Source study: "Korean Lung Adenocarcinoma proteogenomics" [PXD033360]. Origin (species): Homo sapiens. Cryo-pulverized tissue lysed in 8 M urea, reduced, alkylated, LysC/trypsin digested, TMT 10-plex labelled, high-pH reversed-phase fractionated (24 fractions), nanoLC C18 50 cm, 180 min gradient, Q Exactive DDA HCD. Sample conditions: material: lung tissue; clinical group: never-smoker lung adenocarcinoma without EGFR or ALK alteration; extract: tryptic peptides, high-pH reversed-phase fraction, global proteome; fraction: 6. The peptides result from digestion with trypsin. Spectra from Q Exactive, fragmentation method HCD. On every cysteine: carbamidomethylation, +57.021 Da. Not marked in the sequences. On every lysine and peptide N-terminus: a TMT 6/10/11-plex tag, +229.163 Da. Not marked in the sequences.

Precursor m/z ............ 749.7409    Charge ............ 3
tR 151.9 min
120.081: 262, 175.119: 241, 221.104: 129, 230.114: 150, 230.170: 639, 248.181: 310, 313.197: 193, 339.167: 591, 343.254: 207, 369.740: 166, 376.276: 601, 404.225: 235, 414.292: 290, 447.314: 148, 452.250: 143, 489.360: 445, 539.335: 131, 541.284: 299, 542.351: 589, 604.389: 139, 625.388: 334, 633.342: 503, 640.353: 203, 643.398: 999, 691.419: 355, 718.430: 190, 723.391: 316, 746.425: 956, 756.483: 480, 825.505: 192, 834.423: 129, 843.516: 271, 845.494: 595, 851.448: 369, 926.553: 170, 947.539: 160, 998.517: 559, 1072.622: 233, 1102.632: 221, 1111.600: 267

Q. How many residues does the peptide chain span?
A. Number of residues: 17.

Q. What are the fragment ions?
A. y1 +R = 175.119 | y3 +TQ = 404.225 | y4 +H = 541.284 | y5 +V = 640.353 | b1 +L = 343.254 | b2 +A = 414.292 | b3 +Q = 542.351 | b4 +T = 643.398 | b5 +L = 756.483 | b6 +S = 843.516 | b8 +TQ = 1072.622 | y6-CH4SO = 723.391 | y7-CH4SO = 851.448 | y8-CH4SO = 998.517 | y9-CH4SO = 1111.600 | b4-H2O = 625.388 | b6-H2O = 825.505 | b7-H2O = 926.553 | Imm-F = 120.081 | cleaved tag = 230.170

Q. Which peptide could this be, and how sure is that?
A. LAQTLSTQLFQM(ox)VHTQR
Estimated confidence: 0.99
Other contenders: n/a

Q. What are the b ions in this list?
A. b1, b2, b3, b4, b5, b6 and b8.